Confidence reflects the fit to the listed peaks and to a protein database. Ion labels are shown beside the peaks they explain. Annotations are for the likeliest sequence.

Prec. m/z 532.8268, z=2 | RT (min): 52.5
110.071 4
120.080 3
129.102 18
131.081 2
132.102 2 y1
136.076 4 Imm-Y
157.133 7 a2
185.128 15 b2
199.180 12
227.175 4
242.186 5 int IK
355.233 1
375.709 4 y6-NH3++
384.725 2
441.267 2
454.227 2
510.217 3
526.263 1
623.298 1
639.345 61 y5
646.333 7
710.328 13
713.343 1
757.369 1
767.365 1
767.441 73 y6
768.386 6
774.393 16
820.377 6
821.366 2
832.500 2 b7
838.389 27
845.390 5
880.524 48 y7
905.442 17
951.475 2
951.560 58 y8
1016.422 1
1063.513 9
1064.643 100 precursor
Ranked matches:
* IAIKYSRTL (99%)
Modifications: none | Formula: C49H85N13O13 | Theoretical neutral mass: 1063.6390 Da | Error: +0.1 ppm | Explained intensity: 69% | Cleavages seen: 6 of 8 | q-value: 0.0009 | Protein: AF4/FMR2 family member 1 (AFF1, P51825) | Location: 1069-1077 | Taxon: Homo sapiens

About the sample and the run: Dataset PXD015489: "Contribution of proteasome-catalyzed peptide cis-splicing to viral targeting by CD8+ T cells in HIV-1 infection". Sample origin: Homo sapiens. Sample details: strain: CD4.221 HLA-C*03:03 transfectant; material: B cell line cells; treatment: HIV-1 NL4-3 infection; extract: HLA class I-bound peptides (W6/32 immunoprecipitation). Digestion protocol: none (no protease). The instrument used was Orbitrap Fusion Lumos.